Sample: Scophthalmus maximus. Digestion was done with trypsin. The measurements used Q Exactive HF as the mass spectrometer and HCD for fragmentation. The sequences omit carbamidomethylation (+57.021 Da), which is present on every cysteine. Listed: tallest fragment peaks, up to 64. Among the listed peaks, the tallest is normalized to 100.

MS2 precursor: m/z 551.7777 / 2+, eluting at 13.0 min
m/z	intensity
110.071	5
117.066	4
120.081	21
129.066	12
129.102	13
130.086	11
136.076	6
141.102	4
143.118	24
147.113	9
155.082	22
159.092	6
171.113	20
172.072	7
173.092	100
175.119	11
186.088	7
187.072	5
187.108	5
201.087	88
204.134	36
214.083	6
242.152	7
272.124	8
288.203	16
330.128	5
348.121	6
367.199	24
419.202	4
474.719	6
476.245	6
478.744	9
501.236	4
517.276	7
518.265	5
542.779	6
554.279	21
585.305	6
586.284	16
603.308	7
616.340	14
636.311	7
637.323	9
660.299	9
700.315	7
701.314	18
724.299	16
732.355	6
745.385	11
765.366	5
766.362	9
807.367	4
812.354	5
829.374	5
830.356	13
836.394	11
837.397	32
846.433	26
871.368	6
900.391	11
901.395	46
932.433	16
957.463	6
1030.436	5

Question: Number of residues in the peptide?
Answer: Its length is 10 residues.

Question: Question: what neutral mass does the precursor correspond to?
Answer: Neutral mass = 2 × (m/z − 1.00728) = 1101.541 Da.

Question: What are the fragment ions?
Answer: 129.07 b2+, 175.12 y1+, 288.20 y2+, 478.74 y8-H2O++, 517.28 y4+, 586.28 b6+, 616.34 y5+, 745.39 y6+, 846.43 y7+, 957.46 y8-NH3+

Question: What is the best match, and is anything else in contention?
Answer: GAQTEVNDLR 99%

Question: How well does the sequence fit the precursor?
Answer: Compared with the calculated m/z (551.7780), the error amounts to -0.5 ppm.

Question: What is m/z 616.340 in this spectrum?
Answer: Peak m/z 616.340 -> y5+: the last 5 residues (VNDLR), charge 1+.